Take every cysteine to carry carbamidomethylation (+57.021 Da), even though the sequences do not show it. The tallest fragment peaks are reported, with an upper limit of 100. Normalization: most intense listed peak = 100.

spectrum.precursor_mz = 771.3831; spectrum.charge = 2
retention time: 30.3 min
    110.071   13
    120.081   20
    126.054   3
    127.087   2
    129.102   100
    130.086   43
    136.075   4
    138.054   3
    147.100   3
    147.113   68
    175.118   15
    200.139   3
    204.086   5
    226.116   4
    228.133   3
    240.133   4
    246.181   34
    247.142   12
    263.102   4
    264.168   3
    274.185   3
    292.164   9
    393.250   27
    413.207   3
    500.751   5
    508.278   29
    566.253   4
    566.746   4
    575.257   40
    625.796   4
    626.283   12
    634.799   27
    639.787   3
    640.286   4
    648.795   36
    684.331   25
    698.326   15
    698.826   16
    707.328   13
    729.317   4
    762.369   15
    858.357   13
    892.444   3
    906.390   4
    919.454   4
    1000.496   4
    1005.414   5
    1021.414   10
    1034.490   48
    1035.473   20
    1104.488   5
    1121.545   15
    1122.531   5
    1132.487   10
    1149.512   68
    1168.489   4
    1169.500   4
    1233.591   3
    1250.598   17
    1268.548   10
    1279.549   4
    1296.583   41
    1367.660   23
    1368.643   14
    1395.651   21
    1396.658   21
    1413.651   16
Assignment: KYEGGREVDDFVK (very strong)
Mods: none
Elemental formula: C68H104N18O23
Precursor mass error: -0.3 ppm
Matched intensity: 77%
Cleavages seen: 8 of 12
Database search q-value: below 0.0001
Source protein: Protein disulfide-isomerase (DPMN_114495, A0A9D4QRL5)
Residues: 449-461
Precursor neutral mass: 1540.752 Da
Residues whose order the peaks leave open: G4-V8
Ions assigned: 120.081 -> Imm-F; 129.102 -> y1-H2O; 130.086 -> y1-NH3; 136.075 -> Imm-Y; 147.113 -> y1; 246.181 -> y2; 247.142 -> int FV; 263.102 -> int DF; 264.168 -> a2; 292.164 -> b2; 393.250 -> y3; 508.278 -> y4; 566.253 -> b10-H2O 2+; 566.746 -> b10-NH3 2+; 575.257 -> b10 2+; 625.796 -> y11 2+; 639.787 -> b11-H2O 2+; 640.286 -> b11-NH3 2+; 648.795 -> b11 2+; 698.326 -> b12 2+; 698.826 -> y12-NH3 2+; 707.328 -> y12 2+; 762.369 -> precursor-H2O 2+; 919.454 -> b8; 1034.490 -> b9; 1121.545 -> y10; 1132.487 -> b10-NH3; 1149.512 -> b10; 1233.591 -> y11-NH3; 1250.598 -> y11; 1279.549 -> b11-NH3; 1296.583 -> b11; 1367.660 -> a12; 1395.651 -> b12; 1396.658 -> y12-NH3; 1413.651 -> y12

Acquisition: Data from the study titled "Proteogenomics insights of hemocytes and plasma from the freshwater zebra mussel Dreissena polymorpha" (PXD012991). Sample origin: Dreissena polymorpha. Digestion: trypsin. Note that the instrument was Q Exactive.